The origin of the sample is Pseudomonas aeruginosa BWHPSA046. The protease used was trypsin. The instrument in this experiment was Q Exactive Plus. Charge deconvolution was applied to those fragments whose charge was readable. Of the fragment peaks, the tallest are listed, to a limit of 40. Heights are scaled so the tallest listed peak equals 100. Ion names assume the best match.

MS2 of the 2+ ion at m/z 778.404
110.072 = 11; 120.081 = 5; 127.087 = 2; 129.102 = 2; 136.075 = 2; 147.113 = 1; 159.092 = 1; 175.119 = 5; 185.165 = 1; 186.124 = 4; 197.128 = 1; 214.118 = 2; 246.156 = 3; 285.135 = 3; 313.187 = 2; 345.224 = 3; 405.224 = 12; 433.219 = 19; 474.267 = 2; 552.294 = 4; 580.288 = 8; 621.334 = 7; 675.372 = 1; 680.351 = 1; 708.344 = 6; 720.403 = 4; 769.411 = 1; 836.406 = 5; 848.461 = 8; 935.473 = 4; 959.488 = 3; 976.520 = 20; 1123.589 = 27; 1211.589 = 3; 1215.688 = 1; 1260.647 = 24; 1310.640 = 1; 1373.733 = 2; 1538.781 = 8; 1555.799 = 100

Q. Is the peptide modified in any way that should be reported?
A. Yes, cyclisation to pyroglutamate on the N-terminus.

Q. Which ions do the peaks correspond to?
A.
y_1 +R 175.119
y_2 +A 246.156
y_3 +V 345.224
y_4 +E 474.267
y_5 +F 621.334
y_6 +V 720.403
y_7 +Q 848.461
y_8 +Q 976.520
y_9 +F 1123.589
y_10 +H 1260.647
y_11 +L 1373.733
b_4 433.219
b_5 +F 580.288
b_6 +Q 708.344
b_7 +Q 836.406
b_8 +V 935.473
b_10 +FE 1211.589
b_11 +V 1310.640
y_8-NH3 959.488
a_4 405.224
a_5 552.294
a_6 680.351
parent 1555.799
int. HF 285.135
immonium H 110.072
immonium F 120.081

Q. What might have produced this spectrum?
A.
  [Gln->pyro-Glu]-QALHFQQVFEVAR (99%)

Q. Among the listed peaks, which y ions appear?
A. y1, y2, y3, y4, y5, y6, y7, y8, y9, y10 and y11.

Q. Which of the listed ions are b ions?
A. b4, b5, b6, b7, b8, b10 and b11.